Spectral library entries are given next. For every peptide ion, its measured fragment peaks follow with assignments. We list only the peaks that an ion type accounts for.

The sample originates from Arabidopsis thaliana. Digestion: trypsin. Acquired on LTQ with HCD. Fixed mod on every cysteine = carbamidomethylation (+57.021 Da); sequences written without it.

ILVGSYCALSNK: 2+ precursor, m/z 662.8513
129.1021/20 <y1-H2O>
133.0428/9 <imm(C(cam))>
136.0755/51 <imm(Y)>
147.1124/11 <y1>
199.1801/100 <a2>
227.1749/99 <b2>
261.1552/8 <y2>
348.1874/17 <y3>
461.2701/10 <y4>
532.3058/8 <y5>
692.3393/12 <y6>
855.4000/10 <y7>
942.4327/10 <y8>
999.4543/43 <y9>
1098.5243/42 <y10>
Estimated confidence: 0.99

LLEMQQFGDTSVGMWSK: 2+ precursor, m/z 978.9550
101.0712/15 <imm(Q)>
104.0531/12 <imm(M)>
120.0808/25 <imm(F)>
129.1020/25 <y1-H2O>
130.0861/19 <y1-NH3>
147.1125/36 <y1>
157.0969/30 <internal-VG>
159.0909/18 <imm(W)>
187.1078/13 <internal-SV>
199.1800/81 <a2>
227.1749/100 <b2>
234.1447/42 <y2>
243.1334/20 <internal-LE>
257.1238/17 <internal-QQ>
260.1060/25 <internal-MQ>
356.2175/74 <b3>
371.1376/25 <internal-EMQ-H2O>
388.1649/16 <internal-MQQ>
389.1475/14 <internal-EMQ>
420.2233/50 <y3>
487.2601/14 <b4>
502.2294/12 <internal-LEMQ>
551.2681/12 <y4>
608.2852/58 <y5>
615.3194/11 <b5>
707.3549/18 <y6>
794.3857/19 <y7>
895.4335/25 <y8>
1067.4811/54 <y10>
1214.5488/44 <y11>
1325.5804/19 <y12-NH3>
1342.6031/16 <y12>
Estimated confidence: 0.90

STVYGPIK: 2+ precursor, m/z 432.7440
129.1021/31 <y1-H2O>
130.0862/22 <y1-NH3>
136.0754/100 <imm(Y)>
147.1125/44 <y1>
161.0918/21 <a2>
171.0759/13 <b2-H2O>
189.0864/28 <b2>
260.1948/9 <y2>
270.1435/14 <b3-H2O>
357.2486/10 <y3>
414.2716/26 <y4>
577.3326/40 <y5>
676.4023/34 <y6>
Estimated confidence: 0.99

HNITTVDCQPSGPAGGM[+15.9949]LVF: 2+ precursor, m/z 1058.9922
110.0715/19 <imm(H)>
185.1640/13 <internal-LV-CO>
205.0634/10 <internal-GM[+15.9949]>
213.1593/15 <internal-LV>
252.1085/30 <b2>
262.0850/29 <internal-GGM[+15.9949]>
318.1466/14 <internal-GM[+15.9949]L>
347.1803/18 <b3-H2O>
360.1947/10 <internal-M[+15.9949]LV>
365.1922/34 <b3>
375.1688/18 <internal-GGM[+15.9949]L>
430.1708/14 <internal-PAGGM[+15.9949]>
448.2328/12 <b4-H2O>
466.2408/20 <b4>
543.2581/10 <internal-PAGGM[+15.9949]L>
549.2771/15 <b5-H2O>
567.2892/13 <b5>
638.3586/8 <a6>
648.3442/30 <b6-H2O>
666.3551/42 <b6>
743.4027/10 <y8-CH4SO>
781.3853/26 <b7>
796.8549/12 <b16++>
807.4039/15 <y8>
864.4308/13 <y9>
870.3692/9 <b17++>
941.4119/17 <b8>
984.5082/15 <y11-CH4SO>
1048.5099/46 <y11>
1051.4640/14 <b9-H2O>
1052.4517/9 <b9-NH3>
1069.4705/100 <b9>
1235.5477/9 <b11-H2O>
1253.5479/17 <b11>
1310.5714/21 <b12>
1478.6831/20 <b14>
Estimated confidence: 0.99

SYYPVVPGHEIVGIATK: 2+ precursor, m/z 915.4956
129.1019/8 <y1-H2O>
136.0755/61 <imm(Y)>
147.1128/8 <y1>
169.1333/25 <internal-PV-CO>
197.1281/61 <internal-PV>
223.1068/29 <a2>
248.1601/9 <y2>
251.1021/45 <b2>
296.1962/41 <internal-PVV>
319.1972/13 <y3>
360.1910/16 <internal-YPV>
414.1645/17 <b3>
421.1798/7 <internal-PGHE>
459.2606/10 <internal-YPVV>
489.3052/9 <y5>
511.2182/11 <b4>
534.2670/7 <internal-PGHEI>
561.3192/27 <y11++>
588.3725/7 <y6>
610.2871/11 <b5>
610.8521/16 <y12++>
633.3361/11 <internal-PGHEIV>
708.9136/35 <y14++>
790.4433/9 <y15++>
830.4914/6 <y8>
1121.6285/100 <y11>
1220.7007/12 <y12>
1416.8187/23 <y14>
Estimated confidence: 0.99